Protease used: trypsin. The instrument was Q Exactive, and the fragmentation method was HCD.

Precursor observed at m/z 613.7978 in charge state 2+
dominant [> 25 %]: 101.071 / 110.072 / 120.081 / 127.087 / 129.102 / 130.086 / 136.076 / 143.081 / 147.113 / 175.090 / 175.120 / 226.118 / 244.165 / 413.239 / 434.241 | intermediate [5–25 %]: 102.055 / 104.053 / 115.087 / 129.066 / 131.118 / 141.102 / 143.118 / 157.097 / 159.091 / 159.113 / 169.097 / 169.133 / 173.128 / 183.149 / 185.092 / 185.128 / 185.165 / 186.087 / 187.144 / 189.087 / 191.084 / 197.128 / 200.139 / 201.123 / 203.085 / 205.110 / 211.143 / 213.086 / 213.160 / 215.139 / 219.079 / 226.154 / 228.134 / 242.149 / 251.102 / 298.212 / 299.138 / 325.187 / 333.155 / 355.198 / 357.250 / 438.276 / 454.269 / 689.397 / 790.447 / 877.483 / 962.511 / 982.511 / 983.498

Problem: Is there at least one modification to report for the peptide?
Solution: Yes, it is modified: oxidation on M3.

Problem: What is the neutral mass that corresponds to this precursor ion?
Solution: Subtract 1.00728 from the m/z and multiply the result by 2: 1225.581 Da.

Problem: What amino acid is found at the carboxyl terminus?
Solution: The residue is lysine (K).

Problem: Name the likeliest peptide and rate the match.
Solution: AMM(+15.99)STGFQIPK
Certainty: fairly high, 85%
Other candidates: AM(+15.99)MSTGFQIPK (very low, 15%)
The doubt is over which residue is modified.

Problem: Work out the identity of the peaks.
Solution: 101.071 [Q immonium] | 104.053 [M immonium] | 120.081 [F immonium] | 129.102 [y1-H2O+] | 130.086 [y1-NH3+] | 147.113 [y1+] | 175.090 [a2+] | 203.085 [b2+] | 226.154 [y2-H2O+] | 244.165 [y2+] | 333.155 [int(GFQ)] | 357.250 [y3+] | 689.397 [y6+] | 790.447 [y7+] | 877.483 [y8+]